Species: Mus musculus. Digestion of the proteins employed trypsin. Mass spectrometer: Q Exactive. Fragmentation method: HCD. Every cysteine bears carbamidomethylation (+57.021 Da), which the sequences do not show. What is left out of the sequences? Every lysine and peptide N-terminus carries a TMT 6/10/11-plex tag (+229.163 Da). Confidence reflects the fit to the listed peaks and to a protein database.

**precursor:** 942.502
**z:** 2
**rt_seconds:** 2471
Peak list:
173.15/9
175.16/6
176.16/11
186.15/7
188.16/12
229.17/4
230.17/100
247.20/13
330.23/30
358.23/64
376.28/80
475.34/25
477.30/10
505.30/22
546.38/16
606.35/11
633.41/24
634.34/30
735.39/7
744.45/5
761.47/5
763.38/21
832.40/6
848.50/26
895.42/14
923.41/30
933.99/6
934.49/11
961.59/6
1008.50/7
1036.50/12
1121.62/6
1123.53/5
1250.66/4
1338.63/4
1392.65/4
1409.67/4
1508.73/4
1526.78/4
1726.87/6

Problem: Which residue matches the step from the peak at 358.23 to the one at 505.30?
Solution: Measured gap 147.07 versus residue mass 147.07: a match to phenylalanine (F).

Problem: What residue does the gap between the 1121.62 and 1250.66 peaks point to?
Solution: Measured gap 129.04 versus residue mass 129.04: a match to glutamate (E).

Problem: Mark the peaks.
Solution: 230.17 [whole tag], 376.28 [y1+], 358.23 [b1+], 634.34 [b3+], 330.23 [a1+], 923.41 [b5+], 848.50 [y6+], 475.34 [y2+], 633.41 [y4+], 505.30 [b2+], 763.38 [b4+], 546.38 [y3+], 895.42 [a5+], 1036.50 [b6+], 606.35 [a3+], 934.49 [p-NH3++ 13C], 477.30 [a2+], 735.39 [a4+], 1008.50 [a6+], 933.99 [p-NH3++], 961.59 [y7+], 1121.62 [y8+], 761.47 [y5+], 744.45 [y5-NH3+], 1123.53 [b7+], 1526.78 [y11+], 1338.63 [b9+], 1508.73 [b11+], 1250.66 [y9+]

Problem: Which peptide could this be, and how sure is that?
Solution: QFEECISQSAVK
Chance of being right: 99%
Alternative assignments: none in contention

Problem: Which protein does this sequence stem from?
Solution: Mitofusin-2 (Mfn2, Q80U63), residues 344 to 355.

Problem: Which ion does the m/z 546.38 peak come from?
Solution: m/z 546.38: y3+, the last 3 residues (AVK), charge 1+.

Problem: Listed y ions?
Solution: y1, y2, y3, y4, y5, y6, y7, y8, y9 and y11.